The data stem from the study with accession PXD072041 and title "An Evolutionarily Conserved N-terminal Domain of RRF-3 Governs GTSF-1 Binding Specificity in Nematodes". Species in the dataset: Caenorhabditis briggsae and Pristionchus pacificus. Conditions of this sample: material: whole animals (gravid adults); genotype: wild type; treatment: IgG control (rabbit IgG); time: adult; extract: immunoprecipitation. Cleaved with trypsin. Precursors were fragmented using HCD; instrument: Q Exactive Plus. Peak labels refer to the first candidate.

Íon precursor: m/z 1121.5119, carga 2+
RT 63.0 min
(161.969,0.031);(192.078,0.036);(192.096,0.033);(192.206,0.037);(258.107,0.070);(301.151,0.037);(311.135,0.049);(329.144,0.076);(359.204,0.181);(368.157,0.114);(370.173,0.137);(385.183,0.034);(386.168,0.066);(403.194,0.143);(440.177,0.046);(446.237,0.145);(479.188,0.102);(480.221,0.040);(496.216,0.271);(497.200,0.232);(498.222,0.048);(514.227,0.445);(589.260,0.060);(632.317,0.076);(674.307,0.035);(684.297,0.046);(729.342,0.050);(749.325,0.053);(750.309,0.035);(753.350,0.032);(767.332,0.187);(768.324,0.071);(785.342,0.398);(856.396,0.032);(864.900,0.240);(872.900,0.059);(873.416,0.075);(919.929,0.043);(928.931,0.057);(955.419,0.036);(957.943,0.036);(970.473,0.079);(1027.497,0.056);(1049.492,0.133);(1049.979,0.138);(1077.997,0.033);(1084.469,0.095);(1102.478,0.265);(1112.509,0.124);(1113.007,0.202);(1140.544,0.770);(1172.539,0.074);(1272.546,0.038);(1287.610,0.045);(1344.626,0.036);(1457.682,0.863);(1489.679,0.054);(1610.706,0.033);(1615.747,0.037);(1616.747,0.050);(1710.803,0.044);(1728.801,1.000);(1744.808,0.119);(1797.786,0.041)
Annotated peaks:
359.204	y3 +PSR
446.237	y4 +S
632.317	y5 +W
873.416	y8 +P(ox)GA
970.473	y9 +P
1027.497	y10 +G
1140.544	y11 +P(ox)
1287.610	y12 +F
1344.626	y13 +G
1457.682	y14 +P(ox)
729.342	y14^2+
1615.747	y16 +GT
1728.801	y17 +P(ox)
864.900	y17^2+
928.931	y18^2+ +Q
1049.492	y21^2+ +P(ox)AG
1077.997	y22^2+ +G
258.107	b3 +SGP(ox)
329.144	b4 +A
386.168	b5 +G
514.227	b6 +Q
684.297	b8 +P(ox)G
785.342	b9 +T
955.419	b11 +P(ox)G
1102.478	b12 +F
1272.546	b14 +P(ox)G
1610.706	b18
856.396	y8-NH3
1710.803	y17-H2O
919.929	y18-H2O^2+
311.135	b4-H2O
368.157	b5-H2O
496.216	b6-H2O
497.200	b6-NH3
767.332	b9-H2O
768.324	b9-NH3
1084.469	b12-H2O
301.151	a4
1112.509	prec-H2O^2+
1113.007	prec-NH3^2+
370.173	internal P(ox)AGQ
589.260	internal P(ox)GTP(ox)GF
1616.747	y16 M+1
Shortlist:
1. SGP(ox)AGQP(ox)GTP(ox)GFP(ox)GPP(ox)GAWSPSR (likely)
Measured neutral mass: 2241.009 Da